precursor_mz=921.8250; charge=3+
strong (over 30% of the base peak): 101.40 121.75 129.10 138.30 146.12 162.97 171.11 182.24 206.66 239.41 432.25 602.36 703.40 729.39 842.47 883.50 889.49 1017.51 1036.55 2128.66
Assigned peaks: y4 = 432.25 | y6 +GL = 602.36 | y7 +T = 703.40 | y8 +W = 889.49 | y9 +F = 1036.55 | b2 +AV = 171.11 | b8 = 729.39 | b9 +I = 842.47 | y1-H2O = 129.10
Match: AVITGMGVISPVGSSLEEFWTGLVEGK
Chance of being right: 0.90
Modified residues: none
Formula: C125H199N29O39S
Theoretical neutral mass: 2762.4201 Da
Precursor mass error: +12.0 ppm
Share of listed intensity explained: 51%
Bond coverage: 8 of 26
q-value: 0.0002
Protein: 3-oxoacyl-[acyl-carrier-protein] synthase 2 (DEACI_0867, A0A8S0WQM3)
Location: 5-31
Protein's organism: Acididesulfobacillus acetoxydans
Neutral mass: 2762.453 Da

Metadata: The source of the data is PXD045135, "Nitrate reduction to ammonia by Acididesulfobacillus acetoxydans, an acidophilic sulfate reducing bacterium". Origin (species): Acididesulfobacillus acetoxydans. Recorded for this sample: strain: DSM 29876; material: cells; medium: anoxic basal medium with glycerol and yeast extract; time: mid-exponential phase; treatment: nitrate as electron acceptor (20 mM nitrate). Protease used: trypsin. Spectra were acquired by HCD fragmentation; the instrument was Orbitrap Exploris 480.